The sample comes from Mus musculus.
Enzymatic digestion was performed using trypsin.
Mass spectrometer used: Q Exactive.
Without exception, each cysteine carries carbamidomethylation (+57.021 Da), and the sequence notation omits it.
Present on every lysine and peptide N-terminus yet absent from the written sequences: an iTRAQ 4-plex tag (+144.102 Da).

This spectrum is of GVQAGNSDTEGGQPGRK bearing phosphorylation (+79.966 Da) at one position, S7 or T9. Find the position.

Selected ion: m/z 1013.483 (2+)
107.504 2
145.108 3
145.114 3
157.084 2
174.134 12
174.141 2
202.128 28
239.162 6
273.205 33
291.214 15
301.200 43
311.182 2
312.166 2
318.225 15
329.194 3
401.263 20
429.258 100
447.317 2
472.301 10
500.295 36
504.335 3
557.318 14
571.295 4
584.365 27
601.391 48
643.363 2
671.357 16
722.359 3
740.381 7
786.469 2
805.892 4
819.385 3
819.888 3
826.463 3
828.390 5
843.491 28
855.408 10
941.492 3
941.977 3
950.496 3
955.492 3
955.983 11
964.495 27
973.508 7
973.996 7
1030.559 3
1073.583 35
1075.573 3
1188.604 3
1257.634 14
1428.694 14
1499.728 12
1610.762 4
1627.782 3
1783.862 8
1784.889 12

For y9 at 1073.583 and y10 at 1188.604, S7 gives a match and placement on T9 gives none. The modification is located at S7, i.e. GVQAGNS[+79.9663]DTEGGQPGRK.

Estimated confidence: firm
Fragment annotation: 145.108 = whole tag; 174.134 = a1; 202.128 = b1; 273.205 = a2; 291.214 = y1; 301.200 = b2; 311.182 = int PGR; 401.263 = a3; 429.258 = b3; 447.317 = y2; 472.301 = a4; 500.295 = b4; 504.335 = y3; 557.318 = b5; 584.365 = y4-NH3; 601.391 = y4; 643.363 = a6; 671.357 = b6; 740.381 = b7-H3PO4; 786.469 = y6; 819.385 = b16-H3PO4^2; 819.888 = b16-H3PO4^2+i; 826.463 = y7-NH3; 843.491 = y7; 855.408 = b8-H3PO4; 964.495 = prec-H3PO4^2; 1073.583 = y9; 1188.604 = y10; 1257.634 = y11-H3PO4; 1428.694 = y13-H3PO4; 1499.728 = y14-H3PO4; 1627.782 = y15-H3PO4